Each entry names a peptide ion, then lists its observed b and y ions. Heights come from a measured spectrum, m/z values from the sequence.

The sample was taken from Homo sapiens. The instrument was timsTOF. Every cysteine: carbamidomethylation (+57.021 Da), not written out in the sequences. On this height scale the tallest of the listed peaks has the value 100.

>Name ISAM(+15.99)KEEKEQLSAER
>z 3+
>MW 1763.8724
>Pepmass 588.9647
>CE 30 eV
mz, Abund, label
462.231, 60, y4
545.280, 71, y9^2
547.291, 100, b5
575.315, 18, y5
673.849, 53, y11^2
703.373, 9, y6
782.885, 68, y13^2
826.401, 38, y14^2
832.416, 46, y7
960.511, 31, y8

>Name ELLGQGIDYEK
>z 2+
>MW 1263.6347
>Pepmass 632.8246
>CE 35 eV
mz, Abund, label
276.155, 51, y2
356.218, 34, b3
439.219, 38, y3
554.246, 44, y4
667.330, 53, y5
711.404, 53, b7
724.351, 41, y6
909.431, 100, y8
1022.515, 40, y9

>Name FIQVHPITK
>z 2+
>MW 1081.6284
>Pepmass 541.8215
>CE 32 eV
mz, Abund, label
248.160, 28, y2
261.160, 11, b2
361.245, 14, y3
389.218, 13, b3
458.297, 90, y4
488.287, 10, b4
595.356, 70, y5
625.346, 16, b5
694.425, 40, y6
722.398, 15, b6
822.483, 100, y7
835.482, 14, b7
935.567, 18, y8
936.530, 18, b8